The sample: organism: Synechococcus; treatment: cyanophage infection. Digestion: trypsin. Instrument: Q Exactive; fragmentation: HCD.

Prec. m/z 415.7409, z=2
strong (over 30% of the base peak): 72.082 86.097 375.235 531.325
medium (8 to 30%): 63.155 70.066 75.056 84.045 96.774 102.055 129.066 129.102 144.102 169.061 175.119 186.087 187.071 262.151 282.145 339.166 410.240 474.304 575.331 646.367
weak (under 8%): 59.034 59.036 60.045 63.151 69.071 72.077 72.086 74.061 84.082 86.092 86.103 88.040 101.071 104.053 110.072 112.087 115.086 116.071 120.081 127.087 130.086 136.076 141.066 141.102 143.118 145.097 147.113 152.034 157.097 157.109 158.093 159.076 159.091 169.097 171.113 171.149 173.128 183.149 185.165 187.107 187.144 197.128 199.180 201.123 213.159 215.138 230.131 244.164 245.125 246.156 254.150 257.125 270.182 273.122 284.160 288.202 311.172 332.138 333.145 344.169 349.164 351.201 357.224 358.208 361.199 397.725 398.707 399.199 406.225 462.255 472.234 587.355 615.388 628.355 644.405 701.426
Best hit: EGLGVISR - likely; EGIGVISR - long shot
The I/L forms fit the peaks equally well.
Interpreted peaks under the best match: imm(S) at 60.045, imm(V) at 72.082, imm(E-18) at 84.045, imm(L/I) at 86.097, a1 at 102.055, imm(R-17) at 112.087, internal GV-28 at 129.102, internal GL-28 at 143.118, internal GV at 157.097, y1-18 at 157.109, y1-17 at 158.093, a2 at 159.076, b2-18 at 169.061, internal GL at 171.113, internal IS-28 at 173.128, y1 at 175.119, internal VI-28 at 185.165, b2 at 187.071, internal IS at 201.123, internal VI at 213.159, y2-17 at 245.125, y2 at 262.151, internal LGV at 270.182, b3-18 at 282.145, b4-18 at 339.166, y3-18 at 357.224, y3-17 at 358.208, y3 at 375.235, y4 at 474.304, y5 at 531.325, y6 at 644.405, y7 at 701.426